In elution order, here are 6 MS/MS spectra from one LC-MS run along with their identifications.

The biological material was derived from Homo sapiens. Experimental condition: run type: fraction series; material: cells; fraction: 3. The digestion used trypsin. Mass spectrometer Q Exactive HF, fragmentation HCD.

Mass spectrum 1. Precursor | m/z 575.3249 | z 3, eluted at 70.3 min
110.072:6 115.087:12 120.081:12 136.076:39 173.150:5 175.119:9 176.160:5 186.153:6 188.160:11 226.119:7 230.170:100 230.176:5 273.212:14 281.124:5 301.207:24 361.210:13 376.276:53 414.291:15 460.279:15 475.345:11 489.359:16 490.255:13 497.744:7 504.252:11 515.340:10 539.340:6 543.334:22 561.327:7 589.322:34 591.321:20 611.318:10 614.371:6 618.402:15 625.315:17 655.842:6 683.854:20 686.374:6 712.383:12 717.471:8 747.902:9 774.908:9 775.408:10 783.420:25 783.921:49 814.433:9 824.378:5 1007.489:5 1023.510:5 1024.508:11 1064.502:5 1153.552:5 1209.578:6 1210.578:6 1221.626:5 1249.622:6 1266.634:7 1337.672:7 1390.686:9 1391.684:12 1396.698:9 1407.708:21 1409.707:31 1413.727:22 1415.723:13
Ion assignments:
376.28: y(1) +K(tmt)
475.35: y(2) +V
717.47: y(4) +LE
591.32: y(9)^2
655.84: y(10)^2 +E
712.38: y(11)^2 +L
301.21: b(1) +(tmt)-A
414.29: b(2) +L
543.33: b(3) +E
614.37: b(4) +A
1007.49: b(8)
1249.62: b(10) +LE
273.21: a(1)
515.34: a(3)
1221.63: a(10)
230.17: tag ion
Proposed sequence: (tmt)-ALEAANGELEVK(tmt) + a sodium ion in place of a proton (+21.982 Da) (site open)
Estimated probability: 90%

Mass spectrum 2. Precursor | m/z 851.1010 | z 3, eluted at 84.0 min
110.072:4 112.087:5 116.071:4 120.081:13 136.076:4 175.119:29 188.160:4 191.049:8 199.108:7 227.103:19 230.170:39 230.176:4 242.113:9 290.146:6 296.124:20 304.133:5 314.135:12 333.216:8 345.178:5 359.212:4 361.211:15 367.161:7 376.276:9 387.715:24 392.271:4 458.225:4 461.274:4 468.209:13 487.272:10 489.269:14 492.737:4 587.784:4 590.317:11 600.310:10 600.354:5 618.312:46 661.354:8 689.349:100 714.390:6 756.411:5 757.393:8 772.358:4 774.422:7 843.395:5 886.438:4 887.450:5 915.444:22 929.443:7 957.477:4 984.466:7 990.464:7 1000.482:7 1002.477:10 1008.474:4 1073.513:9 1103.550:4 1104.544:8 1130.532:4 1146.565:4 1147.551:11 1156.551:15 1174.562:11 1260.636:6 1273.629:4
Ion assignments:
175.12: y(1) +R
290.15: y(2) +D
774.42: y(6)
387.72: y(6)^2
361.21: b(1) +(tmt)-M
489.27: b(2) +Q
618.31: b(3) +E
689.35: b(4) +A
915.44: b(6) +PE
1002.48: b(7) +S
1073.51: b(8) +A
1174.56: b(9) +T
1273.63: b(10) +V
756.41: y(6)-18
757.39: y(6)-17
929.44: y(8)-17
1000.48: y(9)-17
1146.57: y(10)-18
1147.55: y(10)-17
1260.64: y(11)-17
984.47: b(7)-18
1156.55: b(9)-18
333.22: a(1)
461.27: a(2)
590.32: a(3)
661.35: a(4)
887.45: a(6)
199.11: PE-28 internal
227.10: PE internal
296.12: PES-18 internal
314.14: PES internal
112.09: immonium R-17
120.08: immonium F
230.17: tag ion
Proposed sequence: (tmt)-MQEAPESATVIFAGDTNLRDR via the M+1 peak
Estimated probability: 99%

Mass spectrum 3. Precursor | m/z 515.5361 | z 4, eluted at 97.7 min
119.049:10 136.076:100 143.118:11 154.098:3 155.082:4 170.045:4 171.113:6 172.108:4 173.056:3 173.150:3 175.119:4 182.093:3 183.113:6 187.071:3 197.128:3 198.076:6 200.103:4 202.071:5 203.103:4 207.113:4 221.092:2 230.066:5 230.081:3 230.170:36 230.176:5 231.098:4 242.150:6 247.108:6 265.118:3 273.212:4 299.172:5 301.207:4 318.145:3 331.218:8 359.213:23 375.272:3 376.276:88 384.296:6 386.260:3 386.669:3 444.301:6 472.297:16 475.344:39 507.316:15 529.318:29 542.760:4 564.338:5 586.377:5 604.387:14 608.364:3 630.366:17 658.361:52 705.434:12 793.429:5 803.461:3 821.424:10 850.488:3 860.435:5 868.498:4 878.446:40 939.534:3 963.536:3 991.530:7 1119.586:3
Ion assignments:
376.28: y(1) +K(tmt)
475.34: y(2) +V
604.39: y(3) +E
705.43: y(4) +T
868.50: y(5) +Y
939.53: y(6) +A
359.21: b(1) +(tmt)-E
472.30: b(2) +L
529.32: b(3) +G
658.36: b(4) +E
821.42: b(5) +Y
878.45: b(6) +G
991.53: b(7) +L
1119.59: b(8) +Q
586.38: y(3)-18
850.49: y(5)-18
860.44: b(6)-18
331.22: a(1)
444.30: a(2)
630.37: a(4)
793.43: a(5)
963.54: a(7)
143.12: LG-28 internal
171.11: LG internal
172.11: QA-28 internal
187.07: GE internal
200.10: QA internal
203.10: TE-28 internal
221.09: YG internal
231.10: TE internal
242.15: LQ internal
247.11: YT-18 internal
265.12: YT internal
299.17: GLQ internal
136.08: immonium Y
230.17: tag ion
Proposed sequence: (tmt)-ELGEYGLQAYTEVK(tmt) via the M+1 peak
Estimated probability: 99%

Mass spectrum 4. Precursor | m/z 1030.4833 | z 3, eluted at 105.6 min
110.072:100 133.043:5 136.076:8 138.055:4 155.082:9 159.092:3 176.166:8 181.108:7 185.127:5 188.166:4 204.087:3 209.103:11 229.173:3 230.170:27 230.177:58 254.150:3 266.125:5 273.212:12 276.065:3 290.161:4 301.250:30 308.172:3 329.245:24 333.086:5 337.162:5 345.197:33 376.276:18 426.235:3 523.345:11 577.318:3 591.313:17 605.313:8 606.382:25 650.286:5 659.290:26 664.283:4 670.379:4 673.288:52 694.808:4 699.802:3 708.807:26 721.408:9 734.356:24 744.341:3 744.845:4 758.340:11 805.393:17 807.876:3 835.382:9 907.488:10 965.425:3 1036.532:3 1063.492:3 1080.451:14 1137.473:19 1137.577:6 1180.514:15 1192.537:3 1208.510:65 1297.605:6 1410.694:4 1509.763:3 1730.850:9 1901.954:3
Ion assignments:
376.28: y(1) +K(tmt)
523.35: y(2) +F
670.38: y(3) +M(ox)
345.20: b(1) +(tmt)-D
605.31: b(3) +PY
734.36: b(4) +E
805.39: b(5) +A
965.43: b(6) +C(cam)
1080.45: b(7) +D
1137.47: b(8) +G
1208.51: b(9) +A
673.29: b(10)^2 +H
708.81: b(11)^2 +A
758.34: b(12)^2 +V
807.88: b(13)^2 +V
606.38: y(3)-64
721.41: y(4)-64
907.49: y(5)-64
1036.53: y(6)-64
1137.58: y(7)-64
1297.61: y(8)-64
1410.69: y(9)-64
1509.76: y(10)-64
664.28: b(10)-18^2
699.80: b(11)-18^2
577.32: a(3)
1180.51: a(9)
181.11: AH-28 internal
209.10: AH internal
266.13: GAH internal
276.07: C(cam)D internal
308.17: HAV internal
333.09: C(cam)DG internal
337.16: GAHA internal
110.07: immonium H
133.04: immonium C(cam)
136.08: immonium Y
159.09: immonium W
230.17: tag ion
Proposed sequence: (tmt)-DPYEAC(cam)DGAHAVVIC(cam)TEWDM(ox)FK(tmt) via the M+1 peak
Estimated probability: 99%

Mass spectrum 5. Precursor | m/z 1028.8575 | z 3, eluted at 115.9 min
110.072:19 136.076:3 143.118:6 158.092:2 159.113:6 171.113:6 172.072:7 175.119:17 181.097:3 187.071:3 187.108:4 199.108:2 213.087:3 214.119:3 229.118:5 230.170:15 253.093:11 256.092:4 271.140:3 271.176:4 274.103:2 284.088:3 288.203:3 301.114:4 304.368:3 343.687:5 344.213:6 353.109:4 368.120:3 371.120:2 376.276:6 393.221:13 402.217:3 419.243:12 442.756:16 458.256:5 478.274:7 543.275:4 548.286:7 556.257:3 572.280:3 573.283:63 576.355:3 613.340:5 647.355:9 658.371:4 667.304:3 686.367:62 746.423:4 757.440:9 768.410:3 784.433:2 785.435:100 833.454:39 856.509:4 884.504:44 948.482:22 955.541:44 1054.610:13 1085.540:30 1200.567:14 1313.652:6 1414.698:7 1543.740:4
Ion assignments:
175.12: y(1) +R
288.20: y(2) +I
419.24: y(3) +M
548.29: y(4) +E
647.36: y(5) +V
746.42: y(6) +V
833.45: y(7) +S
948.48: y(8) +D
1085.54: y(9) +H
543.28: y(9)^2
1200.57: y(10) +D
1313.65: y(11) +L
1414.70: y(12) +T
1543.74: y(13) +E
344.21: b(1) +(tmt)-N
458.26: b(2) +N
573.28: b(3) +D
686.37: b(4) +L
785.44: b(5) +V
884.50: b(6) +V
955.54: b(7) +A
1054.61: b(8) +V
158.09: y(1)-17
271.18: y(2)-17
402.22: y(3)-17
556.26: b(3)-17
768.41: b(5)-17
658.37: a(4)
757.44: a(5)
856.51: a(6)
143.12: VA-28 internal
159.11: SV-28 internal
171.11: VA internal
172.07: NG internal
187.07: GE internal
187.11: SV internal
214.12: VN internal
229.12: DL internal
253.09: DH internal
256.09: GES-18 internal
271.14: VNG internal
274.10: GES internal
301.11: NGE internal
368.12: DHD internal
110.07: immonium H
230.17: tag ion
Proposed sequence: (tmt)-NNDLVVAVNGESVETLDHDSVVEMIR via the M+1 peak
Estimated probability: 99%

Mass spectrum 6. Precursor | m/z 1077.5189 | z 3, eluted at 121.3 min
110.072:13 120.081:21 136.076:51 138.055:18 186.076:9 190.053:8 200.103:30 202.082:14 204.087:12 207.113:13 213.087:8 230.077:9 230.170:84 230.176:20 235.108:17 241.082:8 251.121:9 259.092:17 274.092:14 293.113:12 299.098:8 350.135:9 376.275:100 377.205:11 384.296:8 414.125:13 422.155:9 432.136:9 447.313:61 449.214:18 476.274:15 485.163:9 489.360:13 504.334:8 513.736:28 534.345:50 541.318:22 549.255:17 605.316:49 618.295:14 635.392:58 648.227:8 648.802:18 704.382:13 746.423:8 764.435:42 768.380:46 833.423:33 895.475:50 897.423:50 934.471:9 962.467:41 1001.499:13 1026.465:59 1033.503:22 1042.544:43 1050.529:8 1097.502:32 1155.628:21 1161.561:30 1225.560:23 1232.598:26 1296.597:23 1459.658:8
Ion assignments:
376.28: y(1) +K(tmt)
447.31: y(2) +A
534.35: y(3) +S
635.39: y(4) +T
764.44: y(5) +E
895.48: y(6) +M
1042.54: y(7) +F
1155.63: y(8) +L
377.21: b(1) +(tmt)-M(ox)
476.27: b(2) +V
605.32: b(3) +E
768.38: b(4) +Y
897.42: b(5) +E
1026.47: b(6) +E
1097.50: b(7) +A
1225.56: b(8) +Q
1296.60: b(9) +A
1459.66: b(10) +Y
746.42: y(5)-18
541.32: b(3)-64
704.38: b(4)-64
833.42: b(5)-64
962.47: b(6)-64
1033.50: b(7)-64
1161.56: b(8)-64
1232.60: b(9)-64
200.10: AQ internal
202.08: NS internal
207.11: AY-28 internal
230.08: DN internal
235.11: AY internal
241.08: EE-18 internal
259.09: EE internal
293.11: EY internal
350.14: YAD internal
422.16: EYE internal
432.14: DDNS internal
120.08: immonium F
136.08: immonium Y
230.17: tag ion
Proposed sequence: (tmt)-M(ox)VEYEEAQAYADDNSLLFMETSAK(tmt) via the M+1 peak
Estimated probability: 99%